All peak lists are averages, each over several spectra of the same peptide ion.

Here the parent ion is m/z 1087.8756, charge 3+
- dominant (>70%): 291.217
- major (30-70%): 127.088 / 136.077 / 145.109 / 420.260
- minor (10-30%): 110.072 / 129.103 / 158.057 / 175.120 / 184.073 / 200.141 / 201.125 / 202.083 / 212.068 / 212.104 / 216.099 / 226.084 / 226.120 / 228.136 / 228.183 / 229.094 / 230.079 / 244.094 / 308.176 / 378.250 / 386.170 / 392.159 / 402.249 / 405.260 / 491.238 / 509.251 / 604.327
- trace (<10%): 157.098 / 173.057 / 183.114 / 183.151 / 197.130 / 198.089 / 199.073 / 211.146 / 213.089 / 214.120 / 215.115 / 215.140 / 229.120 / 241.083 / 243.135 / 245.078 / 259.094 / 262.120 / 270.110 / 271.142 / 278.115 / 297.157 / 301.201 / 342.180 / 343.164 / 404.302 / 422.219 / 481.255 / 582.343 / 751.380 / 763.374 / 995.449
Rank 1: [iTRAQ4plex]-YNSIEEDANILDNSLK[iTRAQ4plex]DYINNDEK[iTRAQ4plex] (prob. 0.90)
Formula: C132[13C]9H221N34[15N]3O51; Calculated monoisotopic mass: 3260.6050 Da; Intensity explained: 39%; Stretches of unproven order: I4-E5, E6-D7, A8-I19, N20-D22
Labelled peaks: Y immonium at 136.077; whole tag at 145.109; y1 at 291.217; b1 at 308.176; internal-INN at 342.180; internal-LDN at 343.164; y2-H2O at 402.249; y2 at 420.260; b2 at 422.219; a3 at 481.255; b3-H2O at 491.238; b3 at 509.251; b4-H2O at 604.327; b5 at 751.380; y5 at 763.374; b7 at 995.449

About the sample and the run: This sample is of Plasmodium falciparum origin. Precursors were fragmented using HCD.